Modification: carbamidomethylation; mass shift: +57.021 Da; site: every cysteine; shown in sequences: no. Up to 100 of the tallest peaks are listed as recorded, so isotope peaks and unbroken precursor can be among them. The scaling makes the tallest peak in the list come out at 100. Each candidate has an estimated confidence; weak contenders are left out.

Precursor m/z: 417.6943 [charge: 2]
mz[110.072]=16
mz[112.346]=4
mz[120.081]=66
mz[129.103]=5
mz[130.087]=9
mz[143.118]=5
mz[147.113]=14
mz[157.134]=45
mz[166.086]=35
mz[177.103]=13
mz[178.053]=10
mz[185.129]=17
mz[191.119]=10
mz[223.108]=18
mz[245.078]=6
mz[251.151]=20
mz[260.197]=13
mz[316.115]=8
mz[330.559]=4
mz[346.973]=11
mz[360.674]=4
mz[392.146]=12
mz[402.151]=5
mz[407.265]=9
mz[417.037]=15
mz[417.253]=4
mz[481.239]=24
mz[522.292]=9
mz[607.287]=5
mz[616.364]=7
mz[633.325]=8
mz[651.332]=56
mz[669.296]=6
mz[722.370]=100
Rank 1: HITEMGF, 95%
Chemical formula: C37H55N9O11S
Calculated mass: 833.3742 Da
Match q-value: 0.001
Protein match: Tudor domain-containing protein 3 (TDRD3, Q9H7E2)
Protein's organism: Homo sapiens
Observed mass: 833.374 Da
Termini: one end was not made by the enzyme
Marked peaks:
* 166.086 = y1 +F
* 223.108 = y2 +G
* 251.151 = b2 +HI
* 481.239 = b4 +TE
* 669.296 = b6 +MG
* 110.072 = H immonium
* 120.081 = F immonium

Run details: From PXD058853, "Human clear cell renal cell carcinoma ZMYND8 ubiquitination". Sample: Homo sapiens. Sample conditions: strain: HEK293T; material: cell lysate immunoprecipitate; genotype: overexpression of tagged ZMYND8, ubiquitin and SPOP. Proteins were subjected to digestion with trypsin. Run on LTQ Orbitrap Elite. Charge deconvolution was applied to those fragments whose charge was readable.